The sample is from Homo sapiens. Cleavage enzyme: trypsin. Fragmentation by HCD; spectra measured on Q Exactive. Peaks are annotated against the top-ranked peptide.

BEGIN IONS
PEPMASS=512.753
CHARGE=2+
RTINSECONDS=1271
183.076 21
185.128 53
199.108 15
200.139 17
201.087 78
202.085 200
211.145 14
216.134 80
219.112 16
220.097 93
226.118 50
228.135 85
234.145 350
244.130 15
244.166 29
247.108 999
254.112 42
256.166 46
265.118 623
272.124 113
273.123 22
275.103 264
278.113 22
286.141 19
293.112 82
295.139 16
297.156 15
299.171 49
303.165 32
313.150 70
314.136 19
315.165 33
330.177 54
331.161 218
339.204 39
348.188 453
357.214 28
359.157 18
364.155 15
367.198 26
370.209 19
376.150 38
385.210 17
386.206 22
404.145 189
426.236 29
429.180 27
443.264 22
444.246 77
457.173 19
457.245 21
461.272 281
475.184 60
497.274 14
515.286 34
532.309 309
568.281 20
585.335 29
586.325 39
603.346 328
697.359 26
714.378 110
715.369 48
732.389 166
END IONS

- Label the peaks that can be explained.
  - 234.145: y2 +SK
- 348.188: y3 +N
- 461.272: y4 +L
- 532.309: y5 +A
- 603.346: y6 +A
- 732.389: y7 +E
- 293.112: b2 +EY
- 216.134: y2-H2O
- 330.177: y3-H2O
- 331.161: y3-NH3
- 443.264: y4-H2O
- 444.246: y4-NH3
- 515.286: y5-NH3
- 585.335: y6-H2O
- 586.325: y6-NH3
- 714.378: y7-H2O
- 715.369: y7-NH3
- 275.103: b2-H2O
- 404.145: b3-H2O
- 475.184: b4-H2O
- 265.118: a2
- 183.076: internal EA-H2O
- 185.128: internal AL
- 200.139: internal LN-CO
- 201.087: internal EA
- 228.135: internal LN
- 254.112: internal EAA-H2O
- 256.166: internal AAL
- 272.124: internal EAA
- 297.156: internal LNS-H2O
- 299.171: internal ALN
- 315.165: internal LNS
- 370.209: internal AALN
- 385.210: internal EAAL
- 386.206: internal ALNS

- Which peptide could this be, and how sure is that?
  EYEAALNSK (99%)

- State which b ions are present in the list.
  b2.

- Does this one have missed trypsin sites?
  None present.